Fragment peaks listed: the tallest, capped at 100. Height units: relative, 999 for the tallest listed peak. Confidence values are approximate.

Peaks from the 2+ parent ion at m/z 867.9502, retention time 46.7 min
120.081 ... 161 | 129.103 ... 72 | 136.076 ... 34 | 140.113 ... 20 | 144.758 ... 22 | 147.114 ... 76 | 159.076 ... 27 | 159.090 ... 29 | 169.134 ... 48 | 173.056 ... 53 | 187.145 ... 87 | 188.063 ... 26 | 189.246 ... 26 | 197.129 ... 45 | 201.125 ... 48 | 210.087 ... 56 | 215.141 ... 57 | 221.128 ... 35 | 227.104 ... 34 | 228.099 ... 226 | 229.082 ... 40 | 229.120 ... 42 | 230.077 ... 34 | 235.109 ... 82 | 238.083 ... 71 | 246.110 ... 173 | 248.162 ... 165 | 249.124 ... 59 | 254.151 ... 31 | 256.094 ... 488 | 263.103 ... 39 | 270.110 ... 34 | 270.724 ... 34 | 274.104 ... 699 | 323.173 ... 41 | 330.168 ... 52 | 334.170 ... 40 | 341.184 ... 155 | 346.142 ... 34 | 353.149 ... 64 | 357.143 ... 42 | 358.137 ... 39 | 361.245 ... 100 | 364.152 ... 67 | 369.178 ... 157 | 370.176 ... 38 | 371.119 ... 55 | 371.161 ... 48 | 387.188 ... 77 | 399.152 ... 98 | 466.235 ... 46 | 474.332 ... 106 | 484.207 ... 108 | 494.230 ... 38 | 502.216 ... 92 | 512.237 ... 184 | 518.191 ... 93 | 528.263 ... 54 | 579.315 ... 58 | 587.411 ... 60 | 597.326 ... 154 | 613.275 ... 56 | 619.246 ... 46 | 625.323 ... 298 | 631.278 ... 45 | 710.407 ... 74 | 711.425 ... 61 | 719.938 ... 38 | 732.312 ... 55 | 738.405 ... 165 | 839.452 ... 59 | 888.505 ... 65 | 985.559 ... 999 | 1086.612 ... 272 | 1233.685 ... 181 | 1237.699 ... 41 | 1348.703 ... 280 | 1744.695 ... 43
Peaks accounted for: imm(F) 120.081; y1-H2O 129.103; y1 147.114; GT internal 159.076; b2 173.056; TI-CO internal 187.145; TI-H2O internal 197.129; ID-CO internal 201.125; TI internal 215.141; FT-CO internal 221.128; ID internal 229.120; DF-CO internal 235.109; a3 246.110; y2 248.162; FT internal 249.124; b3-H2O 256.094; DF internal 263.103; PGS(+27.99) internal 270.110; b3 274.104; TID internal 330.168; DFT-H2O internal 346.142; y3 361.245; DFT internal 364.152; b4-H2O 369.178; b4 387.188; PGS(+27.99)E internal 399.152; y4 474.332; b5-H2O 484.207; b5 502.216; PGS(+27.99)EL internal 512.237; y5 587.411; PGS(+27.99)ELL internal 625.323; b6-H2O 631.278; y8 888.505; y9 985.559; y10 1086.612; y11 1233.685; y12 1348.703
Peptide: DGTIDFTPGS(+27.99)ELLITK (85%); else something unlisted (15%)
Calculated mass: 1733.8723 Da | Error: +7.8 ppm | Intensity explained: 71% | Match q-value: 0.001 | Protein's organism: Homo sapiens | Stretches of unproven order: D1-G2, G9-E11

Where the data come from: Sample species: Homo sapiens. Sample details: material: primary hepatic stellate cells; treatment: vehicle (PBS); time: 1 h; extract: anti-His tag co-immunoprecipitation. The proteins were cleaved with trypsin. Tandem mass spectra were obtained on Orbitrap Fusion by means of HCD fragmentation.